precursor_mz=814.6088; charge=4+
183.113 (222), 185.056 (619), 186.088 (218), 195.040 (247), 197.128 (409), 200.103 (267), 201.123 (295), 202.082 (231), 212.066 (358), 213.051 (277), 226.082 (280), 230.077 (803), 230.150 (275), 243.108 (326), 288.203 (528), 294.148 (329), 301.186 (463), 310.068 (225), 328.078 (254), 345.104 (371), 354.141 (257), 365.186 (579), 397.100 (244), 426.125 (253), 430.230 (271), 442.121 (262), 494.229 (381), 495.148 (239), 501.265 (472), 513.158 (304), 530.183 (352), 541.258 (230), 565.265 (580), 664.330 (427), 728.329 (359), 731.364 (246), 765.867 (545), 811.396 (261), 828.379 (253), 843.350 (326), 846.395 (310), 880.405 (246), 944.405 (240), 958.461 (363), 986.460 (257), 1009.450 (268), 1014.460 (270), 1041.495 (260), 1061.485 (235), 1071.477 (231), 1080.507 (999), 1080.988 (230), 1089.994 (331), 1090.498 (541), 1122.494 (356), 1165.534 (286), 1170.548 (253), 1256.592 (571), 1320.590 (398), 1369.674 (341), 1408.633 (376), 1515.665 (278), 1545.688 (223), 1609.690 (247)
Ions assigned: 202.082 a2+; 212.066 b2-H2O+; 213.051 b2-NH3+; 230.077 b2+; 230.150 y2-CH4SO+; 294.148 y2+; 301.186 y3-CH4SO+; 328.078 b3-NH3+; 345.104 b3+; 365.186 y3+; 430.230 y4-CH4SO+; 442.121 b4-NH3+; 494.229 y4+; 501.265 y5-CH4SO+; 513.158 b5-NH3+; 530.183 b5+; 565.265 y5+; 664.330 y6-CH4SO+; 728.329 y6+; 843.350 y7+; 880.405 y8-CH4SO+; 944.405 y8+; 1009.450 y26+++; 1165.534 y11-CH4SO+; 1408.633 y13-CH4SO+; 1545.688 y14-CH4SO+; 1609.690 y14+
Best candidate: DNDNAQNQIGYLYHHGWGVETDYAEAM[+15.9949]K
P(correct): 0.90
Modified residues: oxidation on M27; Mass error: +1.9 ppm; Explained intensity: 44%; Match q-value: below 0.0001; Protein match: Sel1 repeat family protein (CT0958, Q8KDT6); Position in protein: 117-144; Measured neutral mass: 3254.406 Da; Order not shown by the fragments: D1-N2, N4-A5, Q6-H14, H15-E20, M27-K28

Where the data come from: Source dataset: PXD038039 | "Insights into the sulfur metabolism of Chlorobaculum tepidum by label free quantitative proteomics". Organism: Chlorobaculum tepidum TLS. Recorded for this sample: material: whole cell lysate; time: 20 hours post incubation. Peptides were generated by digestion with trypsin. Peptide fragmentation: HCD.